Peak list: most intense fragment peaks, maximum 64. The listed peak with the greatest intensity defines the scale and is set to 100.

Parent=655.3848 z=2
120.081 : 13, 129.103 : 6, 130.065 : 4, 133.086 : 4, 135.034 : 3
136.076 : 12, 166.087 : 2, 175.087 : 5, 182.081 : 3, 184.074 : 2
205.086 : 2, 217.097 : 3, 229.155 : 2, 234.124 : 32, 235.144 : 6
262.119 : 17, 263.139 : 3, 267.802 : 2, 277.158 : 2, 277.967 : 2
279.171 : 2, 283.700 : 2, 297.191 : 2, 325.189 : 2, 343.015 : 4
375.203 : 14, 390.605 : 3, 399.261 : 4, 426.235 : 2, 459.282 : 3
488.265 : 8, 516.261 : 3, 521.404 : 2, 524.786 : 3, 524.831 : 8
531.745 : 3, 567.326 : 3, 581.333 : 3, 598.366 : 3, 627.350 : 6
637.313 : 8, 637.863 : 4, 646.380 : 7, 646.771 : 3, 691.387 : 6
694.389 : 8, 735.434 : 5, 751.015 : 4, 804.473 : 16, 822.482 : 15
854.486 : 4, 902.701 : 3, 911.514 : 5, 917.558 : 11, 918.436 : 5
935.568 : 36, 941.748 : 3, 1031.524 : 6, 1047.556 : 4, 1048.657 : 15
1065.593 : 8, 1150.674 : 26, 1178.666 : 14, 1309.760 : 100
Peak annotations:
| m/z | ion |
|---|---|
| 120.081 | Imm-F |
| 234.124 | a2 |
| 262.119 | b2 |
| 325.189 | internal-GPGL |
| 375.203 | b3 |
| 399.261 | y4 |
| 459.282 | y9-H2O++ |
| 524.786 | b10-NH3++ |
| 524.831 | y10++ |
| 581.333 | b11-NH3++ |
| 598.366 | y11++ |
| 646.380 | parent-H2O++ |
| 694.389 | y7 |
| 735.434 | b6-H2O |
| 804.473 | y8-H2O |
| 822.482 | y8 |
| 854.486 | b7 |
| 911.514 | b8 |
| 917.558 | y9-H2O |
| 935.568 | y9 |
| 1048.657 | y10 |
| 1065.593 | b10 |
| 1150.674 | a11 |
| 1178.666 | b11 |
| 1309.760 | parent |
What it could be:
#1 NFILKHTGPGLL (60%)
#2 NFILKHTGPGIL (40%)
The I/L forms fit the peaks equally well.
Precursor neutral mass: 1308.755 Da

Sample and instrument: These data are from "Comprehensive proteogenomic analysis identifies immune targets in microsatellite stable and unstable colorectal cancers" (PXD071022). The sample material stems from Homo sapiens. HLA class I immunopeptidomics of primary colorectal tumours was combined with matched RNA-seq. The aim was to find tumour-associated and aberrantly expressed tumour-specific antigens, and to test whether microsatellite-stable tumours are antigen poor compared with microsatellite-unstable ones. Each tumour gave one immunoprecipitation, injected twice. Recorded for this sample: material: primary tumor tissue (colon); clinical group: mucinous adenocarcinoma; extract: HLA class I peptides (W6/32 immunoprecipitation). Sample preparation did not include digestion with a protease. Spectrometer: Orbitrap Ascend.